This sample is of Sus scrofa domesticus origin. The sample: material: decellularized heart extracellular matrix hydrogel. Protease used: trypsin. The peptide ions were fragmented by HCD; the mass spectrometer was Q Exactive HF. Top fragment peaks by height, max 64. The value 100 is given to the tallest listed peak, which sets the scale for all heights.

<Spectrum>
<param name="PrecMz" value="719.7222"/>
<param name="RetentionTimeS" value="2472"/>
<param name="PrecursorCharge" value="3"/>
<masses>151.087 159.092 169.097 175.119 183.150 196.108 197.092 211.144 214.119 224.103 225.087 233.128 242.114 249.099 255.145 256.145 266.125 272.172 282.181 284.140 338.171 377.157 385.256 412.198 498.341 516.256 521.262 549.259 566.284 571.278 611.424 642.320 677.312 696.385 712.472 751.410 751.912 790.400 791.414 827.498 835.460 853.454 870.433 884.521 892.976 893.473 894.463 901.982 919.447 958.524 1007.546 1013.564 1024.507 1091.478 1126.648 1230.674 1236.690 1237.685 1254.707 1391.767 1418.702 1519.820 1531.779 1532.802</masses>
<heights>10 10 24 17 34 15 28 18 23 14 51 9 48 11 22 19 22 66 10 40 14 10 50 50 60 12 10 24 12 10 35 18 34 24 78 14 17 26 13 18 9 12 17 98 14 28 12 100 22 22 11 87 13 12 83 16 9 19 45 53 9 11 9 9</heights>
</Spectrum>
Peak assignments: imm. W 159.092, y1 175.119, int(PL-28) 183.150, int(PL) 211.144, a2 214.119, b2-18 224.103, b2 242.114, y2-17 255.145, int(PW-28) 256.145, int(QH) 266.125, y2 272.172, int(PW) 284.140, y3 385.256, int(PWQ) 412.198, y4 498.341, b8^2 516.256, int(PWQH) 549.259, y5 611.424, int(PWQHQ) 677.312, y12^2 696.385, y6 712.472, y13-18^2 751.410, y13-18^2 M+1 751.912, int(PWQHQL) 790.400, y7 827.498, y14^2 853.454, y8 884.521, y15-18^2 892.976, y15-17^2 893.473, y15^2 901.982, y16^2 958.524, y9 1013.564, y10 1126.648, y11-18 1236.690, y11-17 1237.685, y11 1254.707, y12 1391.767, y13 1519.820
Likeliest peptide: (cam)-SPLPWQHQLEGDTLIIPR
Confidence in the match: possible, 50%
Precursor neutral mass: 2156.145 Da